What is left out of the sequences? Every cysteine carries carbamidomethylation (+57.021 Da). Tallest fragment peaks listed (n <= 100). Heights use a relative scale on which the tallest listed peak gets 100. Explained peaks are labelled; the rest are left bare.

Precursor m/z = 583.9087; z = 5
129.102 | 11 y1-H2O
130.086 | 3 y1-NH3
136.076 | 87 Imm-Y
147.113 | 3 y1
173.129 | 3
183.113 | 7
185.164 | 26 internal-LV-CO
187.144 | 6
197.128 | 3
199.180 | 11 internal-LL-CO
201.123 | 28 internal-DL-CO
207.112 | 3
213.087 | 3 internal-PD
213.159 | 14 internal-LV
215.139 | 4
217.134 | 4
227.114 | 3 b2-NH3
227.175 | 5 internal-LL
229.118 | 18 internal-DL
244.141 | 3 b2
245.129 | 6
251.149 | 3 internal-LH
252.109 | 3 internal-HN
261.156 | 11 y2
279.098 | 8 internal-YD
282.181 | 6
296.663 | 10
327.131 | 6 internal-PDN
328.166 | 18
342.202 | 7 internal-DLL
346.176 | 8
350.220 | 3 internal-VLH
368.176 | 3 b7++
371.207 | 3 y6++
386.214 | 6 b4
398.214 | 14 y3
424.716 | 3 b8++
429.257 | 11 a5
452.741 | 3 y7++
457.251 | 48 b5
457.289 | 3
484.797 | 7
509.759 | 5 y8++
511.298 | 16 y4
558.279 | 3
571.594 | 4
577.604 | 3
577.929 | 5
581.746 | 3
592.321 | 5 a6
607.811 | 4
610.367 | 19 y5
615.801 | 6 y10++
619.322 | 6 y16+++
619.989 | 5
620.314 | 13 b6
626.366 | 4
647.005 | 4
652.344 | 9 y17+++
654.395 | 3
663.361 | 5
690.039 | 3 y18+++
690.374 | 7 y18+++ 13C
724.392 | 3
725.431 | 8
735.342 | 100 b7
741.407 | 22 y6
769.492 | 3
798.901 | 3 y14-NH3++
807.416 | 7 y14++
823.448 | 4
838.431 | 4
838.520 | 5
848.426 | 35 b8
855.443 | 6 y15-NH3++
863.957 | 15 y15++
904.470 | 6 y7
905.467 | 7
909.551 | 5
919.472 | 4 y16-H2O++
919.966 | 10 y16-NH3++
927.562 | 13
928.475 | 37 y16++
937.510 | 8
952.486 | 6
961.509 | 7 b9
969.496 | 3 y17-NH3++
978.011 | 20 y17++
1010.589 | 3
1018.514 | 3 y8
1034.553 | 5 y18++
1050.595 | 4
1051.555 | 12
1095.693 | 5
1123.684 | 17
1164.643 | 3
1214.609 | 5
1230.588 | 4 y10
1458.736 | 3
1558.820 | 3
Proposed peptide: SRAAAYDLLVELVRGAPDNYMVLHNK
Match probability: 99%
Chemical formula: C129H207N37O38S
Error: -1.8 ppm
Share of listed intensity explained: 74%
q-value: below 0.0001
Protein: ubiquitinyl hydrolase 1 (LOC113498786, A0A7E5W283)
Precursor neutral mass: 2914.507 Da

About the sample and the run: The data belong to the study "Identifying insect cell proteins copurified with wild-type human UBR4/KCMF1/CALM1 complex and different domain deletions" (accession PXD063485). Organism: Trichoplusia ni. Experimental condition: strain: High Five cells; material: purified recombinant human UBR4/KCMF1/CALM1 complex with copurified insect proteins; extract: HisTrap affinity and size-exclusion purification. Proteins were subjected to digestion with trypsin. Which instrument and fragmentation? Orbitrap Exploris 480 and HCD.